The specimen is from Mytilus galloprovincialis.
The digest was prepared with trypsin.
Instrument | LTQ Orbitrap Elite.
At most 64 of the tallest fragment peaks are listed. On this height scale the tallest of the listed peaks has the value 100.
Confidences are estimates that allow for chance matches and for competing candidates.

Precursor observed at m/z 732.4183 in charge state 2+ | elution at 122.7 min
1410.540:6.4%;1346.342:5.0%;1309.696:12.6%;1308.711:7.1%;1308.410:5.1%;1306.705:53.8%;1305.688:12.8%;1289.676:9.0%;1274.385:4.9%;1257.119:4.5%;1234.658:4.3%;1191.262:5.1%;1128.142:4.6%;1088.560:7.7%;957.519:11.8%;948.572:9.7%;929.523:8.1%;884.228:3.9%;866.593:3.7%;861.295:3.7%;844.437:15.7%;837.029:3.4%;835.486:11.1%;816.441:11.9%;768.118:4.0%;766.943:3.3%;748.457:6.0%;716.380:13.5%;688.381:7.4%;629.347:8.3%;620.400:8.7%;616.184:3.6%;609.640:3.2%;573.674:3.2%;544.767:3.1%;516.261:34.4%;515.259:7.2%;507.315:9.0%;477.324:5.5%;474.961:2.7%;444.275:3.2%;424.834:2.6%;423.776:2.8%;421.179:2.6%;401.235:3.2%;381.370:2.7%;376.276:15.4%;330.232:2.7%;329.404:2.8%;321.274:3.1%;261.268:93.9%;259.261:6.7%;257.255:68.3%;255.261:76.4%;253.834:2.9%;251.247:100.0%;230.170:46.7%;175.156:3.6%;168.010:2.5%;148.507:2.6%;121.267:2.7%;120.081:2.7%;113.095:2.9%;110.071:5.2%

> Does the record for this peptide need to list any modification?
Yes; a TMT 6/10/11-plex tag on the N-terminus and a TMT 6/10/11-plex tag on K9.

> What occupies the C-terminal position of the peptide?
K, that is, lysine.

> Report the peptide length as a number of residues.
The peptide has 9 residues.

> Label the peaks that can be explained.
376.276 [y1] | 507.315 [y2] | 620.400 [y3] | 748.457 [y4] | 835.486 [y5] | 948.572 [y6] | 401.235 [b2] | 516.261 [b3] | 629.347 [b4] | 716.380 [b5] | 844.437 [b6] | 957.519 [b7] | 1088.560 [b8] | 688.381 [a5] | 816.441 [a6] | 929.523 [a7] | 230.170 [cleaved tag]

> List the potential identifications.
[TMT6plex]-GNDLSQLMK[TMT6plex]
Assignment confidence: very strong

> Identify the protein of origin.
UDP-glucose:glycoprotein glucosyltransferase (MGAL_10B055210, A0A8B6CDP2), residues 415 to 423.